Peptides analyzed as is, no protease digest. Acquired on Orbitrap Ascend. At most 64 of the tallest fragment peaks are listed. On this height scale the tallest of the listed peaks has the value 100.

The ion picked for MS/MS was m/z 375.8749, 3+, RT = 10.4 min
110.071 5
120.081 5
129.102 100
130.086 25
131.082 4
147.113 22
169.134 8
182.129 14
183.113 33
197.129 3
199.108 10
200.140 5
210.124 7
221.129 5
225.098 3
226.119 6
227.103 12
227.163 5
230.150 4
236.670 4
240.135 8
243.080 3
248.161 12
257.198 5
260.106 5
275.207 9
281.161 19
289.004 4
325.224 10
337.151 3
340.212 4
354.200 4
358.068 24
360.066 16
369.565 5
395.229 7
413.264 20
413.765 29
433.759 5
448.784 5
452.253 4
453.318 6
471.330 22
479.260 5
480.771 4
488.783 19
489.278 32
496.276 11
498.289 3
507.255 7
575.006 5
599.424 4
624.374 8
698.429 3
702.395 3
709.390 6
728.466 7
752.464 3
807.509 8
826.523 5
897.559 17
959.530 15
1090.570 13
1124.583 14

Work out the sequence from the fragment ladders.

Taking the precursor at m/z 375.8749 with its charge of 3+, we get a neutral mass of 1124.603 Da.

y ladder from the C-terminus, baseline water + proton = 19.018:
y1 147.113: +128.095 = K
y2 248.161: +101.048 = T
y3 395.229: +147.068 = F
y4 496.276: +101.047 = T
y5 624.374: +128.098 = K
y6 752.464: +128.090 = K
Remainder from the last y ion to MH+: 373.15 = a gap of unknown composition

Combined: <gap 373.15>KKTFTK. These steps give only the mass of each gap.

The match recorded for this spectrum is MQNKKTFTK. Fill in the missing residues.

373.15 = MQN (calculated 373.142)
The whole peptide comes to 1124.601 Da, against 1124.603 measured.

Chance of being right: 99%
Marked peaks:
120.081 → immonium F
129.102 → y(1)-H2O+
130.086 → y(1)-NH3+
147.113 → y(1)+
230.150 → y(2)-H2O+
243.080 → b(2)-NH3+
248.161 → y(2)+
260.106 → b(2)+
395.229 → y(3)+
433.759 → y(7)++
488.783 → y(8)-H2O++
489.278 → y(8)-NH3++
496.276 → y(4)+
624.374 → y(5)+
752.464 → y(6)+